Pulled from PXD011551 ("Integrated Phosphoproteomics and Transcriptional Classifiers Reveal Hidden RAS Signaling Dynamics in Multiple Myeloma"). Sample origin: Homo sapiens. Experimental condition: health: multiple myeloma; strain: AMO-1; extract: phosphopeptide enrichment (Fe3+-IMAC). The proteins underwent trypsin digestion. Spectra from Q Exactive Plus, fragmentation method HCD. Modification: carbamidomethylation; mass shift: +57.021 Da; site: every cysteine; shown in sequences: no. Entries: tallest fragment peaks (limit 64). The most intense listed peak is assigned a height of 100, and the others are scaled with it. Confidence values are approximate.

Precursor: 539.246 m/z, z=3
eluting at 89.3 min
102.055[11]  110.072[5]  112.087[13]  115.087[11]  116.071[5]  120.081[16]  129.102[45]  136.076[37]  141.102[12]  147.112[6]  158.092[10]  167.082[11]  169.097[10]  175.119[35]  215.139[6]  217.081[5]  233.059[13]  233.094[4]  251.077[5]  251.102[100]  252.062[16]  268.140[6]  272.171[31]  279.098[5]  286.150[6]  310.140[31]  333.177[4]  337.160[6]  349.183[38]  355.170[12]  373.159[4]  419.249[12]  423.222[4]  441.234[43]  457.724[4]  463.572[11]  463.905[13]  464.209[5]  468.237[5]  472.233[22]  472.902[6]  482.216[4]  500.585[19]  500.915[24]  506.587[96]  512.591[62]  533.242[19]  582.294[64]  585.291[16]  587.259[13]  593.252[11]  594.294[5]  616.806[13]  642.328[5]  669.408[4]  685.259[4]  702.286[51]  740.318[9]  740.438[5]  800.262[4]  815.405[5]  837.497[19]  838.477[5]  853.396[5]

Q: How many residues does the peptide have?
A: 13 amino acid residues.

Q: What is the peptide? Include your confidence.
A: ERS(ph)PGRLFEDSSR
Match confidence: 99%

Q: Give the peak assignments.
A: 102.055 = a(1), 112.087 = R-NH3 immonium, 120.081 = F immonium, 158.092 = y(1)-NH3, 175.119 = y(1), 268.140 = b(2)-H2O, 286.150 = b(2), 333.177 = b(6)-H3PO4++, 349.183 = y(3), 355.170 = b(3)-H3PO4, 373.159 = b(6)-H2O++, 464.209 = y(4), 506.587 = precursor-H3PO4+++, 533.242 = precursor-H2O+++, 582.294 = y(10)++, 585.291 = b(10)-H3PO4++, 593.252 = y(5), 616.806 = y(11)-H3PO4++, 740.318 = y(6), 853.396 = y(7)

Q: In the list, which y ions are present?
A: y1, y3, y4, y5, y6, y7 and y10.

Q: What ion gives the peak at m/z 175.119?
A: The peak at m/z 175.119 belongs to y(1), i.e. the last residue (R), charge 1+.

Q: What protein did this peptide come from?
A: Citron Rho-interacting kinase (CIT, O14578), residues 1991 to 2003.

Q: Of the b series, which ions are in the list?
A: b2.